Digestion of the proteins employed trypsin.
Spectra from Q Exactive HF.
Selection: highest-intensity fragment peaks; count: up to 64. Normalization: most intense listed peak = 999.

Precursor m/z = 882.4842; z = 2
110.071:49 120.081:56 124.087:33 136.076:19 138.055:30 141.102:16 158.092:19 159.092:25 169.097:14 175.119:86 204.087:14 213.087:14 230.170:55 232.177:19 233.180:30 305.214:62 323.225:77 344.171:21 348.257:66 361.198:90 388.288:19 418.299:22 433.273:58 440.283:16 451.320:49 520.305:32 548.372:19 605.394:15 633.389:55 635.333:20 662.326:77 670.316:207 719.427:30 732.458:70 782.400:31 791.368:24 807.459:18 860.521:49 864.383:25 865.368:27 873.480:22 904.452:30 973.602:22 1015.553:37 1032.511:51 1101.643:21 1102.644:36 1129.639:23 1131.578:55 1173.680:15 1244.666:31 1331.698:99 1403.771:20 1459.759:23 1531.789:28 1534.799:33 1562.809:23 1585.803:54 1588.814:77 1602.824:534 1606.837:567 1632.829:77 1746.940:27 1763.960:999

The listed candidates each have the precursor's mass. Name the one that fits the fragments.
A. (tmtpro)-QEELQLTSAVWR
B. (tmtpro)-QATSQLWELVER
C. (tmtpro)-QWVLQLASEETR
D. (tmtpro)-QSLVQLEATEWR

Answer D: (tmtpro)-QSLVQLEATEWR. Matched b and y fragment ions: 5 for A, 3 for B, 3 for C and 18 for D.

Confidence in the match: 99%
Fragment matches: 158.092 -> y1-NH3; 159.092 -> immonium W; 175.119 -> y1; 305.214 -> whole tag; 344.171 -> y2-NH3; 361.198 -> y2; 433.273 -> b1; 520.305 -> b2; 605.394 -> a3; 633.389 -> b3; 662.326 -> y5; 732.458 -> b4; 791.368 -> y6; 860.521 -> b5; 873.480 -> parent-H2O++; 904.452 -> y7; 973.602 -> b6; 1032.511 -> y8; 1102.644 -> b7; 1131.578 -> y9; 1173.680 -> b8; 1244.666 -> y10; 1331.698 -> y11; 1403.771 -> b10; 1763.960 -> parent